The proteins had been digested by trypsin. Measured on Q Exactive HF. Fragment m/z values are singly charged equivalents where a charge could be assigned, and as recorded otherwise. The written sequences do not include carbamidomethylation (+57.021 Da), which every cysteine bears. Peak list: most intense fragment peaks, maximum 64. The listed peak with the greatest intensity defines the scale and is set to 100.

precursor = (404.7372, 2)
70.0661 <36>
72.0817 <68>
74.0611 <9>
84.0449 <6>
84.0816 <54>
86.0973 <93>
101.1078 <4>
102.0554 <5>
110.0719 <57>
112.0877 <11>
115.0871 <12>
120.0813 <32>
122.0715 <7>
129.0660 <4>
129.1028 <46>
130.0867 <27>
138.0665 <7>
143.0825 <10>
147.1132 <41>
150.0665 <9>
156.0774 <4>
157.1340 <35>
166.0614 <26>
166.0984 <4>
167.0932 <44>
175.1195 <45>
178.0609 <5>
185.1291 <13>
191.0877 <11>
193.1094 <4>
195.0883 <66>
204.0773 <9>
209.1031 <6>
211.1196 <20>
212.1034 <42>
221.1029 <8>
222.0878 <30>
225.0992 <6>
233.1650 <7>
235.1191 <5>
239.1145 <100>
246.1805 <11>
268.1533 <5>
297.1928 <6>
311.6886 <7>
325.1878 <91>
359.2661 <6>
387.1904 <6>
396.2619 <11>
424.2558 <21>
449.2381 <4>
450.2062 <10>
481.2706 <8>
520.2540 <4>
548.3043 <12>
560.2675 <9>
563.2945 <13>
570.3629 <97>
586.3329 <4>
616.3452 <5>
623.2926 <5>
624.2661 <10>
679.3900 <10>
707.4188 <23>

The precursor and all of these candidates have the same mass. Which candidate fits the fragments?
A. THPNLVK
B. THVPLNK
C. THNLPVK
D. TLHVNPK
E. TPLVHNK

It's A: THPNLVK. b and y ion matches: 8 for A, 4 for B, 6 for C, 2 for D and 2 for E.

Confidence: 95%
Fragment annotation: 70.0661 -> immonium P, 72.0817 -> immonium V, 74.0611 -> a1, 84.0816 -> immonium K-NH3, 86.0973 -> immonium L/I, 101.1078 -> immonium K, 110.0719 -> immonium H, 129.1028 -> y1-H2O, 130.0867 -> y1-NH3, 147.1132 -> y1, 211.1196 -> a2, 212.1034 -> internal-PN, 221.1029 -> b2-H2O, 235.1191 -> internal-HP, 239.1145 -> b2, 246.1805 -> y2, 325.1878 -> internal-PNL, 359.2661 -> y3, 424.2558 -> internal-PNLV, 450.2062 -> b4, 563.2945 -> b5, 570.3629 -> y5, 707.4188 -> y6